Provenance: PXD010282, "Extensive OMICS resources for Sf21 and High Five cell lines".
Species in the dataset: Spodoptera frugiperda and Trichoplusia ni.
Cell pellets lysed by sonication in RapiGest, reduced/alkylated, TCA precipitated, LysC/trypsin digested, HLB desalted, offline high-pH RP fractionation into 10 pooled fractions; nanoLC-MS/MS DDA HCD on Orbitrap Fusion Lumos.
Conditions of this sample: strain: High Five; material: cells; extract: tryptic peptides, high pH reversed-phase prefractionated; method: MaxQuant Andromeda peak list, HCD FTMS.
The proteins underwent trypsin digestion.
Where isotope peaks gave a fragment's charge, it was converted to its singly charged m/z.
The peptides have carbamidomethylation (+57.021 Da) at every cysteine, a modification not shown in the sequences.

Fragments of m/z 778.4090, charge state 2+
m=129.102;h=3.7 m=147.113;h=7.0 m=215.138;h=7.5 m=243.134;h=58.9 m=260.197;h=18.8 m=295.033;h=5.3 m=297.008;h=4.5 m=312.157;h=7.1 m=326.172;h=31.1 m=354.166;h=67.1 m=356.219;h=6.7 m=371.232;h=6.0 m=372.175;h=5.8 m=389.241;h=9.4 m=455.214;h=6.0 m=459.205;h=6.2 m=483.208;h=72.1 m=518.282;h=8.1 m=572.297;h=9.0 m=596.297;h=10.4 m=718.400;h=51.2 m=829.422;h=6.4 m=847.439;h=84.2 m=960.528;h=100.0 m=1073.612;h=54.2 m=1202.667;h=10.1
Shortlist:
1. (-17.03)-QEIELLESLEELK 99%
Molecular formula: C69H114N14O26; Matched intensity: 95%; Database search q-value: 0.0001; Organism: Trichoplusia ni; Measured neutral mass: 1554.803 Da
Fragment matches:
* 129.102 = y1-H2O
* 147.113 = y1
* 215.138 = int. EI-CO
* 243.134 = int. EI
* 260.197 = y2
* 326.172 = a3
* 354.166 = b3
* 356.219 = int. IEL
* 371.232 = y3-H2O
* 372.175 = int. EIE
* 389.241 = y3
* 455.214 = a4
* 483.208 = b4
* 518.282 = y4
* 596.297 = b5
* 718.400 = y6
* 829.422 = y7-H2O
* 847.439 = y7
* 960.528 = y8
* 1073.612 = y9
* 1202.667 = y10